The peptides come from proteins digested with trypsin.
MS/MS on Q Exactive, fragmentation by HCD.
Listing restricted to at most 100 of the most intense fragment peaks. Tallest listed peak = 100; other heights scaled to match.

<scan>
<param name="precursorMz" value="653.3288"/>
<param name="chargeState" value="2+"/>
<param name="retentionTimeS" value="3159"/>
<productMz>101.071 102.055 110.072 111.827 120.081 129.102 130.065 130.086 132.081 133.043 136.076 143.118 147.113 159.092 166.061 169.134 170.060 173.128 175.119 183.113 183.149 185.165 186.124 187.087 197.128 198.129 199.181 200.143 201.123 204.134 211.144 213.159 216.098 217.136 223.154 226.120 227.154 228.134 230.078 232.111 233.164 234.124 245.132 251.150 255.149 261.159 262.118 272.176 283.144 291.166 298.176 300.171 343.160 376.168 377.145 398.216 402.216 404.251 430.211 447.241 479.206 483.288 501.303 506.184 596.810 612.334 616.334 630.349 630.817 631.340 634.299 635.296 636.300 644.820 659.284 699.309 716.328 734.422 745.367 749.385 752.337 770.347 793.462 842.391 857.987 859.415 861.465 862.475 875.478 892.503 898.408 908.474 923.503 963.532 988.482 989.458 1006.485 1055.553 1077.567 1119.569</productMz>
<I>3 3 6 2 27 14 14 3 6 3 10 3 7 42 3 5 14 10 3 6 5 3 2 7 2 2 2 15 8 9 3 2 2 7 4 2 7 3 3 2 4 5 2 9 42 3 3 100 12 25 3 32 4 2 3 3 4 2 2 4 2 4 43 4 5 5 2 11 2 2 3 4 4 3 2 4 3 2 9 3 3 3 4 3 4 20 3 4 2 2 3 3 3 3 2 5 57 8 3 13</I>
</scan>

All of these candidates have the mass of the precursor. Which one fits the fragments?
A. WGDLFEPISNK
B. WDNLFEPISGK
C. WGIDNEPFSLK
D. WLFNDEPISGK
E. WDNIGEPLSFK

D fits best.

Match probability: 99%
Assigned peaks: 147.11: y(1); 204.13: y(2); 291.17: y(3); 404.25: y(4); 501.30: y(5); 630.35: y(6); 745.37: y(7); 859.42: y(8); 430.21: y(8)++; 1006.49: y(9); 1119.57: y(10); 300.17: b(2); 447.24: b(3); 129.10: y(1)-H2O; 130.09: y(1)-NH3; 186.12: y(2)-H2O; 483.29: y(5)-H2O; 612.33: y(6)-H2O; 842.39: y(8)-NH3; 988.48: y(9)-H2O; 989.46: y(9)-NH3; 659.28: b(5)-NH3; 272.18: a(2); 644.82: parent-NH3++; 173.13: int. IS-CO; 183.11: int. IS-H2O; 183.15: int. PI-CO; 201.12: int. IS; 211.14: int. PI; 230.08: int. ND; 233.16: int. LF-CO; 234.12: int. FN-CO; 261.16: int. LF; 262.12: int. FN; 298.18: int. PIS; 377.15: int. FND; 102.06: immonium E; 120.08: immonium F; 159.09: immonium W
Looks chimeric with: GHVFEEAQVAGTPMFIVK, 3+, precursor 654.01. Ions: 699.31: b(6); 734.42: y(6); 770.35: b(7); 898.41: b(8); 963.53: y(9)